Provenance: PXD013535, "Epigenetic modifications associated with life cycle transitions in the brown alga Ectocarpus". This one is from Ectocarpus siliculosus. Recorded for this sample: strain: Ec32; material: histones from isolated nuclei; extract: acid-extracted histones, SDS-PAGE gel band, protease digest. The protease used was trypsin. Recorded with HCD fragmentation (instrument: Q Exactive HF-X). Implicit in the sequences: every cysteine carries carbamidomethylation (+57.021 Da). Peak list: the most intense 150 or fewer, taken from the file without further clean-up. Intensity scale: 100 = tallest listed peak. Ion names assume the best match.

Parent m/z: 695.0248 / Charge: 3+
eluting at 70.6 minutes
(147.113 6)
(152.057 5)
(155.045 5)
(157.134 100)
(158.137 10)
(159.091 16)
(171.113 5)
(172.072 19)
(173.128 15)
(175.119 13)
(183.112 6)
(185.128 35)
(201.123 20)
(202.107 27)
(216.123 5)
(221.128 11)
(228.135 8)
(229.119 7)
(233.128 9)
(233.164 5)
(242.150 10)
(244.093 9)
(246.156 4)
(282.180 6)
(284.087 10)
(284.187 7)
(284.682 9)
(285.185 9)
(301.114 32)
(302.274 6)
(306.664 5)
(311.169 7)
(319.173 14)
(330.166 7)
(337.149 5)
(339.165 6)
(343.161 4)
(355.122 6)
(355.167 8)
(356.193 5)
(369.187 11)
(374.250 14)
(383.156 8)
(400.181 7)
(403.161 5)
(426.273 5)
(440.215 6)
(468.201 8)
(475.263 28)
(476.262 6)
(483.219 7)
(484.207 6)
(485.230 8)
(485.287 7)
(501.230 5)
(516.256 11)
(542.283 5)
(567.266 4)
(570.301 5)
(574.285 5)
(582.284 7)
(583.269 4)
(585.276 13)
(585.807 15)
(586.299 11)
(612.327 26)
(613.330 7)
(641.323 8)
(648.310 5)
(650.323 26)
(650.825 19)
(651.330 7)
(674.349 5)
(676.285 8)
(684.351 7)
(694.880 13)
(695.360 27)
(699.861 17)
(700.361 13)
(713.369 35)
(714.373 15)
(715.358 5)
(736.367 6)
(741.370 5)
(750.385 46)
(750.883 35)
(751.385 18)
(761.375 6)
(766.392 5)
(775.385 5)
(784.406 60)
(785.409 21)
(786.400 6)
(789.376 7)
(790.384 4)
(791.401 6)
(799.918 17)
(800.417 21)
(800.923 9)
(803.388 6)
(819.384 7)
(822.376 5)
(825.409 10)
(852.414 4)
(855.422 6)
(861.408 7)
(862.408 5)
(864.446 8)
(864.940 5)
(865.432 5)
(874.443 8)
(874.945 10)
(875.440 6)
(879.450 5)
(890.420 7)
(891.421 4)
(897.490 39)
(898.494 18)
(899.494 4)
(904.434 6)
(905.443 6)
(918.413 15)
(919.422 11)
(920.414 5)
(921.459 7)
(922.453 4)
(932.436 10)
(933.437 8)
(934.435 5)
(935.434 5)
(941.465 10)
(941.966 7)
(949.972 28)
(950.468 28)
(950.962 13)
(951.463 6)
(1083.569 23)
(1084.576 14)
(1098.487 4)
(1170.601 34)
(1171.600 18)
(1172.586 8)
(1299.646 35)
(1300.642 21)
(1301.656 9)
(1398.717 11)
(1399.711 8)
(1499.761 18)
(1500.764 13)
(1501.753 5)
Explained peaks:
175.119 y1
319.173 y3
475.263 y5
612.327 y6
306.664 y6²⁺
713.369 y7
897.490 y9
1083.569 y10
542.283 y10²⁺
1170.601 y11
585.807 y11²⁺
650.323 y12²⁺
1398.717 y13
699.861 y13²⁺
1499.761 y14
750.385 y14²⁺
799.918 y15²⁺
864.446 y16²⁺
921.459 y17²⁺
949.972 y18²⁺
185.128 b2
242.150 b3
356.193 b4
485.230 b5
1299.646 b12
766.392 y8-H2O
641.323 y12-H2O²⁺
741.370 y14-H2O²⁺
791.401 y15-NH3²⁺
941.465 y18-NH3²⁺
339.165 b4-NH3
874.443 b17-NH3²⁺
157.134 a2
171.113 IG internal
172.072 GN internal
173.128 VT-CO internal
183.112 VT-H2O internal
201.123 VT internal
229.119 EV internal
244.093 NE internal
301.114 GNE internal
330.166 EVT internal
343.161 NEV internal
400.181 GNEV internal
403.161 ESW internal
159.091 imm. W
158.137 a2+i
476.262 y5+i
613.330 y6+i
650.825 y12²⁺+i
651.330 y12²⁺+2i
700.361 y13²⁺+i
714.373 y7+i
750.883 y14²⁺+i
751.385 y14²⁺+2i
800.417 y15²⁺+i
800.923 y15²⁺+2i
864.940 y16²⁺+i
874.945 b17-NH3²⁺+i
875.440 b17-NH3²⁺+2i
898.494 y9+i
899.494 y9+2i
941.966 y18-NH3²⁺+i
950.468 y18²⁺+i
950.962 y18²⁺+2i
951.463 y18²⁺+3i
1084.576 y10+i
1171.600 y11+i
1300.642 b12+i
1301.656 b12+2i
1399.711 y13+i
1500.764 y14+i
Top candidate: AIGNEVTVESWLATHGVGSR
Posterior probability: 0.99
Mass error: +1.5 ppm; Matched intensity: 64%; Backbone bonds with an ion: 16 of 19; Protein match: plastoquinol--plastocyanin reductase (PETC, D7FL45); Location: 105-124; Protein's organism: Ectocarpus siliculosus; Measured neutral mass: 2082.053 Da; Specificity: one end was not made by the enzyme; Order not fixed by the main ion series: A1-I2, G16-V17, G18-S19